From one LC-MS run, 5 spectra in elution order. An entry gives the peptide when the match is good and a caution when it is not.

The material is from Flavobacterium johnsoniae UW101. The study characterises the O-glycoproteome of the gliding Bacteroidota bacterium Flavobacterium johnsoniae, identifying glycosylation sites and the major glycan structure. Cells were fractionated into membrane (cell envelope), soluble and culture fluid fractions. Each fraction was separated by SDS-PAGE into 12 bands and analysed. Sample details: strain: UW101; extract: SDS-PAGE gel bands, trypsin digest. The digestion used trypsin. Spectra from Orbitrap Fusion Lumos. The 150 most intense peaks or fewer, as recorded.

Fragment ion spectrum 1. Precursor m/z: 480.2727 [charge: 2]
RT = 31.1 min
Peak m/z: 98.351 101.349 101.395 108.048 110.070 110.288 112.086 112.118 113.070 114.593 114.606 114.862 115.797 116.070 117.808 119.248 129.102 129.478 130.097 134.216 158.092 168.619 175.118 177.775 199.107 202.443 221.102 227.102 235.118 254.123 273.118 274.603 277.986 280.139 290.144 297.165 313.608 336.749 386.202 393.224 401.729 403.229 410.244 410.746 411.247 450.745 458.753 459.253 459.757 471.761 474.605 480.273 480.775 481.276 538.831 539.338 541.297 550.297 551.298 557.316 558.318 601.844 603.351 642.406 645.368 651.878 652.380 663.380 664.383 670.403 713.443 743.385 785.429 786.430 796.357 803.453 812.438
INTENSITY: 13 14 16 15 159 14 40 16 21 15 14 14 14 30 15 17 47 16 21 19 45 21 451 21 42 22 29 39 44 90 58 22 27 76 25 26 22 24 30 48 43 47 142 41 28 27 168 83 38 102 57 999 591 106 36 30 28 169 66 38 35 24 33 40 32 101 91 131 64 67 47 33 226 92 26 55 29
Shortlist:
1) (+26.02)-NRIFLDR	0.85
2) anything else	0.15
Monoisotopic mass: 958.5348 Da
Error: -4.2 ppm
Protein match: NADH-quinone oxidoreductase subunit D (nuoD, A5FKI7)
Precursor neutral mass: 958.531 Da
Residues whose order the peaks leave open: N1-R2
Peak labels: Imm-R-17 (112.09), a1 (113.07), y1-17 (158.09), y1 (175.12), y2-17 (273.12), b2-17 (280.14), y2 (290.14), b2 (297.17), y3-17 (386.20), y6-17(2+) (401.73), y3 (403.23), b3 (410.24), b3 M+1 (411.25), prec-17(2+) (471.76), prec(2+) (480.27), prec(2+) M+1 (480.78), prec(2+) M+2 (481.28), y4 (550.30), y4 M+1 (551.30), b4 (557.32), a5 (642.41), y5-18 (645.37), y5 (663.38), y5 M+1 (664.38), b5 (670.40), b6 (785.43), b6 M+1 (786.43)

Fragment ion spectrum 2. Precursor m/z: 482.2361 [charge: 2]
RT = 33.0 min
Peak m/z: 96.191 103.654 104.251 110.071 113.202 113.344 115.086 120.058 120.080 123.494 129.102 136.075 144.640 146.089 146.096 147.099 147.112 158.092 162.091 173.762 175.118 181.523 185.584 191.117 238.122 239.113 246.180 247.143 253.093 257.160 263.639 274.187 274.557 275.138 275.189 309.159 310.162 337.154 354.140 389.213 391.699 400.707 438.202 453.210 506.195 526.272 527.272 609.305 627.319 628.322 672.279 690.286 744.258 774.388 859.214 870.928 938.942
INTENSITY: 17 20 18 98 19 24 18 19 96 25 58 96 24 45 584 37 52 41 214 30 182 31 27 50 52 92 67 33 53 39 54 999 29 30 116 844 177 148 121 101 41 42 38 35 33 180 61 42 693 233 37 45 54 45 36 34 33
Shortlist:
1) (+26.02)-YFTHDVR	0.90
Monoisotopic mass: 962.4610 Da
Error: -3.5 ppm
Protein match: Fumarate hydratase class I (Fjoh_0881, A5FLK6)
Precursor neutral mass: 962.458 Da
Residues whose order the peaks leave open: none
Peak labels: Imm-H (110.07), Imm-F (120.08), Imm-Y (136.08), y1-17 (158.09), a1 (162.09), y1 (175.12), internal-TH (239.11), internal-HD (253.09), y2-17 (257.16), y4(2+) (263.64), y2 (274.19), y2 M+1 (275.19), a2 (309.16), a2 M+1 (310.16), b2 (337.15), internal-THD (354.14), y3 (389.21), b3 (438.20), internal-THDV (453.21), y4 (526.27), y4 M+1 (527.27), y5-18 (609.31), y5 (627.32), y5 M+1 (628.32), b5-18 (672.28), b5 (690.29), y6 (774.39)

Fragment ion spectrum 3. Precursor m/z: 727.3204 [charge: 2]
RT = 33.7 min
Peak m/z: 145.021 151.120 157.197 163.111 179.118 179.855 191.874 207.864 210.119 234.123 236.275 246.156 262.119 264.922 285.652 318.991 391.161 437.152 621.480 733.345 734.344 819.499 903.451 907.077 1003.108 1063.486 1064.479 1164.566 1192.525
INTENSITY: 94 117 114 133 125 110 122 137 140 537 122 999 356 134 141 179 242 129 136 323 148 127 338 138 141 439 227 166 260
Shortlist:
1) NFEC(+57.02)GIESVGN(+0.98)AR	0.90
Formula: C59H92N18O23S
Monoisotopic mass: 1452.6303 Da
Error: -2.8 ppm
Protein match: NADH-quinone oxidoreductase subunit A (nuoA, A5FKJ0)
Precursor neutral mass: 1452.626 Da
Residues whose order the peaks leave open: N1-F2, G5-I6, E7-N11, A12-R13
Peak labels: a2 (234.12), y2 (246.16), b2 (262.12), b3 (391.16), internal-FEC(+57.02) (437.15), y7 (733.35), y7 M+1 (734.34), y9 (903.45), y10 (1063.49), y11 (1192.53)

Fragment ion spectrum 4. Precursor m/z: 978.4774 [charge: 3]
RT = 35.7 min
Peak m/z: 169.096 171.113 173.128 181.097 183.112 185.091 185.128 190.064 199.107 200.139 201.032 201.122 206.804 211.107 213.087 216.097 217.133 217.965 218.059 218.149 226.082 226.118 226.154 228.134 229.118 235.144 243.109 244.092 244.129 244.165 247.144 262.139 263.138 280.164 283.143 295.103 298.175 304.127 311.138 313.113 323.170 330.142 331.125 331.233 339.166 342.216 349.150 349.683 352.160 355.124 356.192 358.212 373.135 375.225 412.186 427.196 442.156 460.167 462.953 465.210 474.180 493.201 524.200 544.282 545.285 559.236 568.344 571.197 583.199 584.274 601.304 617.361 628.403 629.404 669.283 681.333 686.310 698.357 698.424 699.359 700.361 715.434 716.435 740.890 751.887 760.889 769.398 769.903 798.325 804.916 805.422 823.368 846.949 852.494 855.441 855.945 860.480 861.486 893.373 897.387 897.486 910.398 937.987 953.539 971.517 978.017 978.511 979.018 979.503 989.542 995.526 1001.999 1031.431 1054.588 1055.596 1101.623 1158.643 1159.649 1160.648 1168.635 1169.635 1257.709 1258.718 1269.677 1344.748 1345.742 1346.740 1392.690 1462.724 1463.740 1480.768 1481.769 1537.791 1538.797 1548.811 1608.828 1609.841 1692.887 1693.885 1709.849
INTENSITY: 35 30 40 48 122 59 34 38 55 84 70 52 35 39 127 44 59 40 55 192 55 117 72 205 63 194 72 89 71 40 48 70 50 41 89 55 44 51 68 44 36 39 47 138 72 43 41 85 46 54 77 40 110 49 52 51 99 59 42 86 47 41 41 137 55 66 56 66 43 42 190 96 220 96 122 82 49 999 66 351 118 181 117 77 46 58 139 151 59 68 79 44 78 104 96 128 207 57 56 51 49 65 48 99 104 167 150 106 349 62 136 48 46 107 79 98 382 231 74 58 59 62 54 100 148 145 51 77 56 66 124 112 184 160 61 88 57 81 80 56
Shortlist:
1) LNQSNEEVFYTAGPNTNTTHSPSILAK	0.99
Formula: C127H197N35O45
Monoisotopic mass: 2932.4203 Da
Error: -3.4 ppm
Protein match: Porin (Fjoh_1779, A5FJ03)
Precursor neutral mass: 2932.410 Da
Residues whose order the peaks leave open: L1-N2, S4-E6, E7-Y10, P14-N15, P22-I24, A26-K27
Peak labels: a2 (200.14), y2-17 (201.12), b2-17 (211.11), y2 (218.15), internal-AGP (226.12), b2 (228.13), internal-PSI-18 (280.16), internal-PSI (298.18), internal-SNE-18 (313.11), internal-NQS (330.14), internal-SNE (331.13), y3 (331.23), b3-17 (339.17), internal-NEE-18 (355.12), b3 (356.19), internal-NEE (373.14), internal-FYT (412.19), internal-PNTN (427.20), internal-SNEE (460.17), y6 (628.40), y6 M+1 (629.40), b6-17 (669.28), b6 (686.31), y7 (715.43), y7 M+1 (716.44), y14(2+) (740.89), y15-17(2+) (760.89), y15(2+) (769.40), y15(2+) M+1 (769.90), b7-17 (798.33), y16(2+) (804.92), y16(2+) M+1 (805.42), y8 (852.49), y17(2+) (855.44), y17(2+) M+1 (855.95), b8-17 (897.39), y9 (953.54), y19-17(2+) (1002.00), y10 (1054.59), y10 M+1 (1055.60), y11 (1168.64), y11 M+1 (1169.64), y12 (1269.68), y14-17 (1463.74), y14 (1480.77), y14 M+1 (1481.77), y15 (1537.79), y15 M+1 (1538.80), y16 (1608.83), y16 M+1 (1609.84)

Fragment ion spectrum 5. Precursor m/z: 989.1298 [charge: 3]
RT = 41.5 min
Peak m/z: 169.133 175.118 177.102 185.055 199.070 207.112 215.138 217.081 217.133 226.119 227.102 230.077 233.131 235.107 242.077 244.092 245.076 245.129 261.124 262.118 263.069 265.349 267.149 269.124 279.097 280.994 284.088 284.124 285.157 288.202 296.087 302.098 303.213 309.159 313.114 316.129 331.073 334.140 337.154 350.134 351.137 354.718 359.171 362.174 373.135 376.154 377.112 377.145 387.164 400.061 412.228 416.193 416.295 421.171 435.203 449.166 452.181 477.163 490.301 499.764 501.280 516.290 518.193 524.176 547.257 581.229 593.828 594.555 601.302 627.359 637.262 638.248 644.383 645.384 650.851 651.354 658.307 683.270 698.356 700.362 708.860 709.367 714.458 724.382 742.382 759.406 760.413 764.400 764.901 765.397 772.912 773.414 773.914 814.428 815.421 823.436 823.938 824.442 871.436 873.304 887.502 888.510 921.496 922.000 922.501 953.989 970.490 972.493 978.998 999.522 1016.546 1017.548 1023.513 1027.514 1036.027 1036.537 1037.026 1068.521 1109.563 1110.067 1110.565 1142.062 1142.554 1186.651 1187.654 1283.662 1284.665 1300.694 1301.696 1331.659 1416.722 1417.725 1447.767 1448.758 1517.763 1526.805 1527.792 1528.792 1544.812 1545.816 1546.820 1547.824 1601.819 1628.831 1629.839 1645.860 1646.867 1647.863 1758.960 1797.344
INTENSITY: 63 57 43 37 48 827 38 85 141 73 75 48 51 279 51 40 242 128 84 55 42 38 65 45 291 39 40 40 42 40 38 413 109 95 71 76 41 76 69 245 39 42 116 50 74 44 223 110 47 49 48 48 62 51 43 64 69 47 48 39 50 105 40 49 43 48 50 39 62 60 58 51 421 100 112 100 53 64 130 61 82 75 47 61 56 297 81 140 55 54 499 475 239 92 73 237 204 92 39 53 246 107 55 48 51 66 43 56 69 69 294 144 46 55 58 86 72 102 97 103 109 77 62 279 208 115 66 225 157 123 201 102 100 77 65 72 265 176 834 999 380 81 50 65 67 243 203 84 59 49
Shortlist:
1) AYDEGFFNDM(+15.99)ITPFNGLEKDNNLRK picked at isotope +1	0.80
2) AYDEGFFN(+0.98)DM(+15.99)ITPFNGLEKDNNLRK	0.20
Either deamidation, or the instrument picked a heavier isotope.
Protein match: 3-ketoacyl-CoA thiolase (Fjoh_3321, A5FEN3)
Precursor neutral mass: 2964.368 Da (M+1 peak)
Peak labels (best match): a2 (207.11), internal-IT (215.14), internal-DE-28 (217.08), internal-PF-28 (217.13), internal-ND (230.08), internal-M(+15.99)I-28 (233.13), b2 (235.11), internal-DE (245.08), internal-PF (245.13), internal-M(+15.99)I (261.12), internal-FN (262.12), internal-DM(+15.99) (263.07), internal-YD (279.10), internal-DEG-18 (284.09), internal-NGL (285.16), internal-DEG (302.10), y2 (303.21), internal-EGF-18 (316.13), internal-EGF (334.14), b3 (350.13), b3 M+1 (351.14), internal-PFN (359.17), internal-M(+15.99)IT (362.17), internal-DM(+15.99)I (376.15), internal-NDM(+15.99) (377.11), internal-FND (377.15), internal-PFNG (416.19), y3 (416.30), internal-DEGF (449.17), internal-FNDM(+15.99) (524.18), y10(2+) (593.83), y5-17 (627.36), y5 (644.38), y5 M+1 (645.38), y11(2+) (650.85), y11(2+) M+1 (651.35), b6 (683.27), y12(2+) (724.38), y6-17 (742.38), y6 (759.41), y6 M+1 (760.41), y13-17(2+) (764.40), y13-17(2+) M+1 (764.90), y13-17(2+) M+2 (765.40), y13(2+) (772.91), y13(2+) M+1 (773.41), y13(2+) M+2 (773.91), y14-18(2+) (814.43), y14(2+) (823.44), y14(2+) M+1 (823.94), y14(2+) M+2 (824.44), y7 (887.50), y7 M+1 (888.51), y8-17 (999.52), y8 (1016.55), y8 M+1 (1017.55), y10 (1186.65), y10 M+1 (1187.65), y11-17 (1283.66), y11-17 M+1 (1284.67), y11 (1300.69), y11 M+1 (1301.70), y12 (1447.77), y12 M+1 (1448.76), y13-18 (1526.81), y13-17 (1527.79), y13-17 M+1 (1528.79), y13 (1544.81), y13 M+1 (1545.82), y13 M+2 (1546.82), y13 M+3 (1547.82), y14-17 (1628.83), y14-17 M+1 (1629.84), y14 (1645.86), y14 M+1 (1646.87), y14 M+2 (1647.86), y15 (1758.96)